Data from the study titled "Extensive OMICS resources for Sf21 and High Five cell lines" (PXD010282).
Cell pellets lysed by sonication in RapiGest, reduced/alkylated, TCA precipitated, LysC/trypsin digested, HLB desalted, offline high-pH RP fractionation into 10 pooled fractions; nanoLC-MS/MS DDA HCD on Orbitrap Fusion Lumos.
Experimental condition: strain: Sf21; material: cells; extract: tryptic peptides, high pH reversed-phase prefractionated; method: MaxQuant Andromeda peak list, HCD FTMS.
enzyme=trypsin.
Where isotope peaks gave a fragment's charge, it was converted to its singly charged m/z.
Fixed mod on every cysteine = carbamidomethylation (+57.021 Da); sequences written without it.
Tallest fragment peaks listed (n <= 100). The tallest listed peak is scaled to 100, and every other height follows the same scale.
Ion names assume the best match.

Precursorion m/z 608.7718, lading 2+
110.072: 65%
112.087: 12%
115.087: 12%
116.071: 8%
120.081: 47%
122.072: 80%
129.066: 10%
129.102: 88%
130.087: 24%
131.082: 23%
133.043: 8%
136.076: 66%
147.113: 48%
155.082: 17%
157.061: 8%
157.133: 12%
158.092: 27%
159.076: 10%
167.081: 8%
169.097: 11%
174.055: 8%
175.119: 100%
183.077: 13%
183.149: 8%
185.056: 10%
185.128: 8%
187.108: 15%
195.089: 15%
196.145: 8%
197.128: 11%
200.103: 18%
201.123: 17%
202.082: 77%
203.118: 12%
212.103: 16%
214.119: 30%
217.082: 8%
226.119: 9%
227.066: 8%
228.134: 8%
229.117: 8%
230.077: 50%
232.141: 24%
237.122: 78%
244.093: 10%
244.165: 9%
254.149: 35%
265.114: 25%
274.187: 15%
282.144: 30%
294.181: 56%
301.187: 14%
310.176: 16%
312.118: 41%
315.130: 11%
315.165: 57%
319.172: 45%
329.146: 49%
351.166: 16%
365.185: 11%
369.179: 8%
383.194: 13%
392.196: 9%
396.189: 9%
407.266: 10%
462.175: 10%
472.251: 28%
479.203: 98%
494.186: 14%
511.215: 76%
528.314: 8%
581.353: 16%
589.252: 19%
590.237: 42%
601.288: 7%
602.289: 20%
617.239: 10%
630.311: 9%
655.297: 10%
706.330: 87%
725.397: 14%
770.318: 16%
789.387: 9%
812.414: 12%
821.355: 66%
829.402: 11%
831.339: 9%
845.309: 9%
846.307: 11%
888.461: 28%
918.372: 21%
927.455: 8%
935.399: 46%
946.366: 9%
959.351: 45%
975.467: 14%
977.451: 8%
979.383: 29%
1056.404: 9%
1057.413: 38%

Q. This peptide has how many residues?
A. Number of residues: 11.

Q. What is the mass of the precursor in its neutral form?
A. In daltons, 1215.529, from (m/z − 1.00728) × 2.

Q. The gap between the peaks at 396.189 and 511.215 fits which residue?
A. The peaks are 115.026 apart, matching aspartate (D) with residue mass 115.027.

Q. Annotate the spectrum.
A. 112.087 imm R-NH3, 133.043 imm C(cam), 155.082 a2, 158.092 y1-NH3, 175.119 y1, 183.077 b2, 232.141 y2, 254.149 a3, 282.144 b3, 319.172 y3, 329.146 VND internal, 396.189 b4, 462.175 y4-NH3, 479.203 y4, 494.186 b5-NH3, 511.215 b5, 589.252 y5-H2O, 590.237 y5-NH3, 706.330 y6, 821.355 y7, 918.372 y8-NH3, 935.399 y8

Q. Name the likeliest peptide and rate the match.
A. (pyro)-QAVNDVQCSGR
Confidence: 99%